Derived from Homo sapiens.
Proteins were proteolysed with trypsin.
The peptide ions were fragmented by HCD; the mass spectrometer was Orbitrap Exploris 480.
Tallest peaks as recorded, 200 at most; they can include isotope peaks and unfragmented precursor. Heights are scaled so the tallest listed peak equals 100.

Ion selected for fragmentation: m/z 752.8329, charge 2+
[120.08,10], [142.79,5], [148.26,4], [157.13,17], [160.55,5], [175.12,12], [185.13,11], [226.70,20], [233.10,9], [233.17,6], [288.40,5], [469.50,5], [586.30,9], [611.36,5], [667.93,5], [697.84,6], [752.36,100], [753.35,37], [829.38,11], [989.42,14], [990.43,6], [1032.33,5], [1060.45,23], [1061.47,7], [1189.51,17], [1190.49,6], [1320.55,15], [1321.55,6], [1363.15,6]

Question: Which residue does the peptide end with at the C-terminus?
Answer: R = arginine.

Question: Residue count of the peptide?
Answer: It contains 12 residues.

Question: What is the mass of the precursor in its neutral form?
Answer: 1503.651 Da, where the mass equals 2 times (m/z − 1.00728).

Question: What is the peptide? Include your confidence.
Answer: ALMEAC(+57.02)NEFYTR
Assignment confidence: high

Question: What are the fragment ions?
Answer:
m/z 120.08: F immonium
m/z 157.13: a2
m/z 175.12: y1
m/z 185.13: b2
m/z 586.30: y4
m/z 829.38: y6
m/z 989.42: y7
m/z 990.43: y7 isotope
m/z 1060.45: y8
m/z 1189.51: y9
m/z 1320.55: y10
m/z 1321.55: y10 isotope

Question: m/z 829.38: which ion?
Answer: m/z 829.38 is labelled y6, which refers to the last 6 residues (NEFYTR), charge 1+.